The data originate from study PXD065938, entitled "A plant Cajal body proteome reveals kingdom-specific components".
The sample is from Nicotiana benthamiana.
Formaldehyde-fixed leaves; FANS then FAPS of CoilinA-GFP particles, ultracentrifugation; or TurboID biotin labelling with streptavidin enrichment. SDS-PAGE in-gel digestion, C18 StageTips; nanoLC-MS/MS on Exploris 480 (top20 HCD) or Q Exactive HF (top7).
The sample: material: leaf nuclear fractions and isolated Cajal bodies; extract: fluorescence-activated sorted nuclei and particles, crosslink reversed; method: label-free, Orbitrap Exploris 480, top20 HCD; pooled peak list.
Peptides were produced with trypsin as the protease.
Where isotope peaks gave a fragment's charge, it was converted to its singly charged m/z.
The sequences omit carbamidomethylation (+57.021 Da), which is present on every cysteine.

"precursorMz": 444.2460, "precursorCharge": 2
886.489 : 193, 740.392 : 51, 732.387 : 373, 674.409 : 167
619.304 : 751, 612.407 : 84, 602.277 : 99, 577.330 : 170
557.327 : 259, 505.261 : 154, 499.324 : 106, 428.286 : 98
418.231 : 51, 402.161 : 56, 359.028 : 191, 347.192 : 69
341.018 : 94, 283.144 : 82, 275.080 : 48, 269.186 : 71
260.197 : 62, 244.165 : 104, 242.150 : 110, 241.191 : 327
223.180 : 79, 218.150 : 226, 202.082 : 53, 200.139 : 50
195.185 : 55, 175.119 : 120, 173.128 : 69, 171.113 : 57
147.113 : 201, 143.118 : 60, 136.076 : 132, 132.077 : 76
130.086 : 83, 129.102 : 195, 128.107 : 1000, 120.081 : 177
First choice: [Acetyl]-LLNSAEAK
Probability correct: 85%
Close rivals: none of these (15%)
Monoisotopic mass: 886.4760 Da
Matched intensity: 59%
Backbone bonds with an ion: 7 of 7
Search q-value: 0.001
Precursor neutral mass: 886.477 Da
Order not shown by the fragments: none
Assigned peaks: 128.107 a1 | 129.102 y1-H2O | 130.086 y1-NH3 | 147.113 y1 | 200.139 y2-H2O | 202.082 NS internal | 218.150 y2 | 241.191 a2 | 269.186 b2 | 347.192 y3 | 402.161 NSAE internal | 418.231 y4 | 505.261 y5 | 602.277 y6-NH3 | 619.304 y6 | 732.387 y7